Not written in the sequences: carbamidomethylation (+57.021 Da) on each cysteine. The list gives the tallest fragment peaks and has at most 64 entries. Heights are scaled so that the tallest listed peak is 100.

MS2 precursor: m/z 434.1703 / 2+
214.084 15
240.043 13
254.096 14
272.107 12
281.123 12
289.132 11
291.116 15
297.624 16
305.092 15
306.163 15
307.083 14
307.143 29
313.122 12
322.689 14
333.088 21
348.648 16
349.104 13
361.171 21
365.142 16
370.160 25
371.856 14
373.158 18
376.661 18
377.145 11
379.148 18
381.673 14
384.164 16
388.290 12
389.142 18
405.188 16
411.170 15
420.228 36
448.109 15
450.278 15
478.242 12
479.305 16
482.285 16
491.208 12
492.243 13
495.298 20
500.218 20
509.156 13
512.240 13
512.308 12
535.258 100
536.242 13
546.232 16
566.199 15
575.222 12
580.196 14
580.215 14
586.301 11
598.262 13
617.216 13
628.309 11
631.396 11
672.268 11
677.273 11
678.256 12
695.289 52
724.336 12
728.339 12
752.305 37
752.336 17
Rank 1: DGCDICK
Match probability: 95%
Competing matches: n/a
Modifications: only the fixed ones
Monoisotopic mass: 866.3262 Da
Backbone bonds with an ion: 5 of 6
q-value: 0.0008
Neutral mass: 866.326 Da
Order not shown by the fragments: C6-K7
Peak assignments:
mz,ion
289.132,y2-H2O
305.092,a3
307.143,y2
333.088,b3
376.661,y6 2+
420.228,y3
448.109,b4
535.258,y4
677.273,y5-H2O
678.256,y5-NH3
695.289,y5
752.305,y6

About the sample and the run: The material is from Adineta vaga. The sample: material: whole animal soluble protein extract. The digestion used trypsin. Mass spectrometer used: timsTOF Pro.